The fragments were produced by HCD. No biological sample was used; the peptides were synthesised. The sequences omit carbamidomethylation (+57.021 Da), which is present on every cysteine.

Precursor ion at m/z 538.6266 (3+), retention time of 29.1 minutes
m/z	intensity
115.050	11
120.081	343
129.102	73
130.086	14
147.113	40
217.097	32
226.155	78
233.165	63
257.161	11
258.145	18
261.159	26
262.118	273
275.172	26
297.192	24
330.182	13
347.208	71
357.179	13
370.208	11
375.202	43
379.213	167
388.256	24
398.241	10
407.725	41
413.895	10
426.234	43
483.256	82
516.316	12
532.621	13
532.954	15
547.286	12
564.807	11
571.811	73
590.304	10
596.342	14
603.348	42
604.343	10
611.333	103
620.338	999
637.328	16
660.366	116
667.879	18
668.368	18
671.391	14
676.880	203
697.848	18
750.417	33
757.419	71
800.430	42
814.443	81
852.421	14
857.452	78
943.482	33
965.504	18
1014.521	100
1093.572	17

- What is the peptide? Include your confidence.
  1. GGFLPKAEGPGSQLQK, probability 99%

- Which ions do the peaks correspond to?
    115.050 b2
  120.081 imm(F)
  129.102 y1-H2O
  130.086 y1-NH3
  147.113 y1
  226.155 int. PK
  233.165 int. FL-CO
  257.161 y2-H2O
  258.145 y2-NH3
  261.159 int. FL
  262.118 b3
  275.172 y2
  297.192 int. PKA
  347.208 a4
  370.208 y7-H2O²⁺
  375.202 b4
  379.213 y7²⁺
  388.256 y3
  407.725 y8²⁺
  426.234 int. PKAE
  483.256 int. PKAEG
  516.316 y4
  532.621 prec-H2O³⁺
  532.954 prec-NH3³⁺
  571.811 y11²⁺
  603.348 y5
  611.333 y12-H2O²⁺
  620.338 y12²⁺
  660.366 y6
  667.879 y13-H2O²⁺
  668.368 y13-NH3²⁺
  671.391 b7
  676.880 y13²⁺
  750.417 y14²⁺
  757.419 y7
  800.430 b8
  814.443 y8
  857.452 b9
  943.482 y9
  1014.521 y10

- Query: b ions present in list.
  b2, b3, b4, b7, b8 and b9.

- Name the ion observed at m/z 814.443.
  m/z 814.443 is labelled y8, which refers to the last 8 residues (GPGSQLQK), charge 1+.

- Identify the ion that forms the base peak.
  The peak at m/z 620.338 is y12²⁺: the last 12 residues (PKAEGPGSQLQK), charge 2+.